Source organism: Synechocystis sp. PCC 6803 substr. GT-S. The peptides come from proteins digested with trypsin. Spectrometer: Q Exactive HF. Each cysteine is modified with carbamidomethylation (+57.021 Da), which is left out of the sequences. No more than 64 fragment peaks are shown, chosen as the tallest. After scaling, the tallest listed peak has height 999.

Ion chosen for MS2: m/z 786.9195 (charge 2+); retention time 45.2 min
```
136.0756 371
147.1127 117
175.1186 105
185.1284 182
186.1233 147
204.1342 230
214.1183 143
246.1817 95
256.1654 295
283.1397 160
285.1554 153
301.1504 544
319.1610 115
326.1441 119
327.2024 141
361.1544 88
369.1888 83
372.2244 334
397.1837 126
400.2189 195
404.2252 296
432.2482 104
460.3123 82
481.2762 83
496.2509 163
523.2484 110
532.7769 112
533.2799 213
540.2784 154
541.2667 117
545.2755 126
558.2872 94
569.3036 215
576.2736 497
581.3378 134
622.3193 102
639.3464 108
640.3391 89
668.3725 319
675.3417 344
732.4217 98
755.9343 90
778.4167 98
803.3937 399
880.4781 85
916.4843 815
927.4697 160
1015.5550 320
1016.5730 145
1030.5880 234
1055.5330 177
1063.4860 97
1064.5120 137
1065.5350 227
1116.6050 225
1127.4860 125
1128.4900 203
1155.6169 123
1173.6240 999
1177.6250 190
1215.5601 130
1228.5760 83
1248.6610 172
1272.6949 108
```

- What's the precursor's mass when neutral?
  1571.824 Da, where the mass equals 2 times (m/z − 1.00728).

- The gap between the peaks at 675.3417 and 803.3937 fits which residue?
  They sit 128.0520 apart, and that matches glutamine (Q) (residue mass 128.0586).

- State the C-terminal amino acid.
  It is arginine (R).

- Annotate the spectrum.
  175.1186 is y(1) +R, 404.2252 is y(4) +GTA, 576.2736 is y(6) +GD, 675.3417 is y(7) +V, 803.3937 is y(8) +Q, 916.4843 is y(9) +L, 1015.5550 is y(10) +V, 1116.6050 is y(11) +T, 1173.6240 is y(12) +G, 1272.6949 is y(13) +V, 301.1504 is b(3) +VSN, 400.2189 is b(4) +V, 558.2872 is b(6) +GT, 1155.6169 is y(12)-H2O, 283.1397 is b(3)-H2O, 540.2784 is b(6)-H2O, 541.2667 is b(6)-NH3, 639.3464 is b(7)-H2O, 372.2244 is a(4), 186.1233 is int. NV-CO, 214.1183 is int. NV, 285.1554 is int. QVG

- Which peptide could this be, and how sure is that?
  VSNVGTVLQVGDGTAR [firm]

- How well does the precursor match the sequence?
  Calculation gives m/z 786.9206, hence an error of -1.5 ppm.

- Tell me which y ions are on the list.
  y1, y4, y6, y7, y8, y9, y10, y11, y12 and y13.

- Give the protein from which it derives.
  ATP synthase subunit alpha (atpA, P27179), residues 26 to 41.